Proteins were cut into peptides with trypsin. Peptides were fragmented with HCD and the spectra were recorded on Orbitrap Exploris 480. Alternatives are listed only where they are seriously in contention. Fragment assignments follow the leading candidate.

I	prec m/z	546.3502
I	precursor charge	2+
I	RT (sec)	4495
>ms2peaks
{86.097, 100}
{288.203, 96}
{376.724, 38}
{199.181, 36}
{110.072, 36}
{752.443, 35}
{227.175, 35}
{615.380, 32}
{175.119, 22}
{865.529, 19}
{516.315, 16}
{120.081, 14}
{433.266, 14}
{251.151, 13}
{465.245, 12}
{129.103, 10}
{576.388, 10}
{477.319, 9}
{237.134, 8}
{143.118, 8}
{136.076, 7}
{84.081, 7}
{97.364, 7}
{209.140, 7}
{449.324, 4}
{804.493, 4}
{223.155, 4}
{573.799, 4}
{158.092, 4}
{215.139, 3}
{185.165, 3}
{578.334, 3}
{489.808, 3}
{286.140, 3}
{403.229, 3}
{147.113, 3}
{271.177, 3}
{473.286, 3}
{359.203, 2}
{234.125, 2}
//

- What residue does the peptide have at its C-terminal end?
  R (arginine).

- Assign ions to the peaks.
  175.12 y1 +R | 288.20 y2 +L | 403.23 y3 +D | 516.32 y4 +L | 615.38 y5 +V | 752.44 y6 +H | 376.72 y6++ | 865.53 y7 +L | 433.27 y7++ | 489.81 y8++ +L | 227.18 b2 +LL | 477.32 b4 +LH | 576.39 b5 +V | 804.49 b7 +LD | 158.09 y1-NH3 | 271.18 y2-NH3 | 199.18 a2 | 449.32 a4 | 209.14 internal-HV-CO | 223.16 internal-LH-CO | 237.13 internal-HV | 251.15 internal-LH | 465.25 internal-HVLD | 86.10 imm. L/I | 110.07 imm. H

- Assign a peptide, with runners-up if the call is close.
  LLLHVLDLR (confidence 0.99)

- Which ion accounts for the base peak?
  At m/z 86.097: imm. L/I, corresponding to the immonium ion of leucine or isoleucine.